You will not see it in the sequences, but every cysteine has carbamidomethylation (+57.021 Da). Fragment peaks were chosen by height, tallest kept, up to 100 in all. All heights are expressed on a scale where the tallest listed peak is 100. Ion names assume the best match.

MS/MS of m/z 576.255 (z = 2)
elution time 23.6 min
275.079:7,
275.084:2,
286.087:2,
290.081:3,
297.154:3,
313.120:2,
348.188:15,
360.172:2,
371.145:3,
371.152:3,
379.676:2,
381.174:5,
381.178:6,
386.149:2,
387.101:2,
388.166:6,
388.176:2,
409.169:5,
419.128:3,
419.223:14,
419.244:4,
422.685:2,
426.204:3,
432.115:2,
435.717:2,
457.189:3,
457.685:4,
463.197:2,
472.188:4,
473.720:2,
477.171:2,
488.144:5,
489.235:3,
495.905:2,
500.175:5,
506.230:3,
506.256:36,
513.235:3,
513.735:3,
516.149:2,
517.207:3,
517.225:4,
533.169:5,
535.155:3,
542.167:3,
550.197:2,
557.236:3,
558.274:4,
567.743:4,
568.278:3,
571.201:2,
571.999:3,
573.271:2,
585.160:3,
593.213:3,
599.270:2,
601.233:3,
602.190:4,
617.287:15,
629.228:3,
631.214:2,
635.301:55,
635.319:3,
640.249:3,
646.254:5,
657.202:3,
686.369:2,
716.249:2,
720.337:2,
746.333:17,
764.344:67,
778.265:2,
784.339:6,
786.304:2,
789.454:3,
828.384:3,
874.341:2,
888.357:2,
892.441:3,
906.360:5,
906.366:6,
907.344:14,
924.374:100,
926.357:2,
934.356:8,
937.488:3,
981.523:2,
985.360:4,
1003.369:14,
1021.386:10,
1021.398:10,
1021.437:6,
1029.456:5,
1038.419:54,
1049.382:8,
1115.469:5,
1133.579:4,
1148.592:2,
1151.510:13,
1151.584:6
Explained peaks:
ion	m/z
y3+ +SNK	348.188
y4+ +A	419.223
y5+ +S	506.256
y6+ +E	635.301
y7+ +E	764.344
y8+ +C	924.374
y9+ +N	1038.419
b3+ +LNC	388.166
b4+ +E	517.207
b5+ +E	646.254
y5-NH3+	489.235
y6-H2O+	617.287
y7-H2O+	746.333
y8-H2O+	906.360
y8-NH3+	907.344
y9-NH3+	1021.386
b5-NH3+	629.228
b7-H2O+	786.304
a3+	360.172
parent-NH3++	567.743
parent+	1151.510
internal NC	275.079
internal CE	290.081
internal NCEE	533.169
Candidate peptides:
- LNCEESASNK, 99%
Molecular formula: C44H74N14O20S | Calculated mass: 1150.4925 Da | Share of listed intensity explained: 63% | Bonds covered: 7 of 9 | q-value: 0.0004 | Specificity: one end was not made by the enzyme

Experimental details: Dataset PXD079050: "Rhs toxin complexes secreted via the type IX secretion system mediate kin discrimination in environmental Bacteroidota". organism=Chryseobacterium nematophagum. The sample was digested using trypsin. Which instrument? timsTOF HT.